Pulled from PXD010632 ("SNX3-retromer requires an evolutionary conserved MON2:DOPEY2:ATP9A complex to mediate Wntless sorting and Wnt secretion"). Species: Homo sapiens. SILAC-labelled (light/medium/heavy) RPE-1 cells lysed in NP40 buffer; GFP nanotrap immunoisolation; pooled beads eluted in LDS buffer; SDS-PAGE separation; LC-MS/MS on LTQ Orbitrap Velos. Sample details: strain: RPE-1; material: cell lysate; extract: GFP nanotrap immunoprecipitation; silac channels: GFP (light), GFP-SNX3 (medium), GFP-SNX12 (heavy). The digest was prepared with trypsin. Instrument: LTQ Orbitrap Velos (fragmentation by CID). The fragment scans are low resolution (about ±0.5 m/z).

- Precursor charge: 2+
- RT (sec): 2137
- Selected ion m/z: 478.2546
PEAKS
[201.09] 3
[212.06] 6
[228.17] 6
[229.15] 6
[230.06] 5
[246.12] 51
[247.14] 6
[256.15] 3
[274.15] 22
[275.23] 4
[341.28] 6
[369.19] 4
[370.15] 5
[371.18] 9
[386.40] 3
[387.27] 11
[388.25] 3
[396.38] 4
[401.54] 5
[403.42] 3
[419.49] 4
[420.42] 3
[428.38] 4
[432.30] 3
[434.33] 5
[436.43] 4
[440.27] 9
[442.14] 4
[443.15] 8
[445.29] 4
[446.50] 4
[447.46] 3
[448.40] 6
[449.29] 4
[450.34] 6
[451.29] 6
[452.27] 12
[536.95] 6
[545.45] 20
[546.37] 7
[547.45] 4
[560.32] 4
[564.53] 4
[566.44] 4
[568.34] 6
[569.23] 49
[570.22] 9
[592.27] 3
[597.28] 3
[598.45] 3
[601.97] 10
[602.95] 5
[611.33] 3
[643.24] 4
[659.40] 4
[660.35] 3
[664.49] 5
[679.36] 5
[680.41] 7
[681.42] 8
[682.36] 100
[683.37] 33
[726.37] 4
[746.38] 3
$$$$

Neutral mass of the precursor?
(m/z − 1.00728) × 2 = 954.495 Da.

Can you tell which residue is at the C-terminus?
Lysine, K.

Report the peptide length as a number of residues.
It contains 8 residues.

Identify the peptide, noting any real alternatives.
C(cam)IIVEEGK(+8), 0.95

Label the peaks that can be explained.
212.06: y2+; 246.12: a2+; 256.15: b2-H2O+; 274.15: b2+; 341.28: y3+; 369.19: b3-H2O+; 387.27: b3+; 388.25: b3+ isotope; 452.27: y4-H2O+; 569.23: y5+; 570.22: y5+ isotope; 597.28: b5-H2O+; 682.36: y6+; 683.37: y6+ isotope; 726.37: b6-H2O+

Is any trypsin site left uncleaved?
None were missed.

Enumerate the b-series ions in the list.
b2 and b3.